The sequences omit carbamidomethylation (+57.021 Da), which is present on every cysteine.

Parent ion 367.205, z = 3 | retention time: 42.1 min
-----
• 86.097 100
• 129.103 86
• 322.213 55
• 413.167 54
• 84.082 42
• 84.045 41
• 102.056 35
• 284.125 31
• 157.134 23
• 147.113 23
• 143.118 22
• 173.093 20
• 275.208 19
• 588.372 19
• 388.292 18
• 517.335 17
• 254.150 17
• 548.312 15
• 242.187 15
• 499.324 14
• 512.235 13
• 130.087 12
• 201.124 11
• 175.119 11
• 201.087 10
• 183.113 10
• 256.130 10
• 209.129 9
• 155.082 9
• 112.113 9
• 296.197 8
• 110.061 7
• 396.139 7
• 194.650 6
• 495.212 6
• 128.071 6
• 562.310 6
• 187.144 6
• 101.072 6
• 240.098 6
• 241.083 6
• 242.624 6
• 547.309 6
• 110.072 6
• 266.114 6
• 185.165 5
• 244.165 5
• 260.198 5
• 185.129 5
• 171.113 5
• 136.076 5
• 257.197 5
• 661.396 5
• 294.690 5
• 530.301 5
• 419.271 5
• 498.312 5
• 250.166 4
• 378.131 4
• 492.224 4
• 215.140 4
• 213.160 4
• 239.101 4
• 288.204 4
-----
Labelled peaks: 86.097 = immonium L/I | 129.103 = y1-H2O | 413.167 = b3 | 84.082 = immonium K-NH3 | 84.045 = immonium E-H2O | 102.056 = immonium E | 284.125 = b2 | 147.113 = y1 | 275.208 = y2 | 588.372 = y5 | 388.292 = y3 | 517.335 = y4 | 499.324 = y4-H2O | 512.235 = b4 | 130.087 = y1-NH3 | 256.130 = a2 | 396.139 = b3-NH3 | 194.650 = y3(2+) | 495.212 = b4-NH3 | 128.071 = a1 | 101.072 = immonium Q | 266.114 = b2-H2O | 257.197 = y2-H2O | 294.690 = y5(2+) | 250.166 = y4-H2O(2+)
Top candidate: [Delta:H(2)C(2)]-EQEVAELKK, 90%
Calculated monoisotopic mass: 1098.5921 Da
Bond coverage: 7 of 8
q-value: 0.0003
Protein's organism: Mus musculus
Precursor neutral mass: 1098.593 Da
Residues whose order the peaks leave open: E1-Q2

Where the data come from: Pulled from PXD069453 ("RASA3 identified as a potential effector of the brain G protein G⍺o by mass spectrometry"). In terms of species, the sample is from Mus musculus. Conditions of this sample: material: whole brain lysate immunoprecipitate; treatment: control IgG IP; extract: gel plug in-gel tryptic digest. Protein digestion was performed with trypsin. MS instrument: Q Exactive Plus | fragmentation: HCD.